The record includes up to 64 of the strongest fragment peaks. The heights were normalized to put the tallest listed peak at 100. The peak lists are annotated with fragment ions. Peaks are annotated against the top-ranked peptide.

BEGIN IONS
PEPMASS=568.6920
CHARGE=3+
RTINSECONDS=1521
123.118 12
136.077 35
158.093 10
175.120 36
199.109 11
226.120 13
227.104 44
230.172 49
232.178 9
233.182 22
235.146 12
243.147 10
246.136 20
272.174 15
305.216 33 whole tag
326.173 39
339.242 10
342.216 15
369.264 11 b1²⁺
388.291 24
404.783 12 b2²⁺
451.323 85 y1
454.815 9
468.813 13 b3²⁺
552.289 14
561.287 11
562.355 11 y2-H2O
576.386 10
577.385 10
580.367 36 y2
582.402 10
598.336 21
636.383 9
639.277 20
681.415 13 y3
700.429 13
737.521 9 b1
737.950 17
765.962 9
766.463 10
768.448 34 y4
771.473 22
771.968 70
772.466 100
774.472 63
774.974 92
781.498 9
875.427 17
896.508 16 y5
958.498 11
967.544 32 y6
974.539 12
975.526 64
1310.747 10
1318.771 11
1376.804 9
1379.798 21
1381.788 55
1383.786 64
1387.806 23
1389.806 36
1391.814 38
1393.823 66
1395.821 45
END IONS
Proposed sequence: [+304.2071]-K[+304.2071]AQSTEK[+304.2071]
Match confidence: secure, 99%
Molecular formula: C56[13C]21H133N13[15N]6O22; Theoretical neutral mass: 1703.0399 Da; Error: +8.4 ppm; Share of listed intensity explained: 18%; Bond coverage: 6 of 6; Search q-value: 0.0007; Protein match: Centrosomal protein of 170 kDa (Cep170, Q6A065); Position in protein: 409-415; Order not shown by the fragments: none

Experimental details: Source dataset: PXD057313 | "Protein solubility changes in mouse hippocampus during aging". Species: Mus musculus. The study examines how protein solubility changes in the mouse hippocampus during aging, profiling soluble and insoluble protein fractions. Samples from different ages and fractions were labelled with 18-plex TMT, pooled, and fractionated by basic pH reverse phase chromatography, so each run holds all conditions. The sample: run type: fraction series; material: hippocampus; fraction: 8. The protease here was trypsin. MS instrument: Orbitrap Exploris 480 | fragmentation: HCD.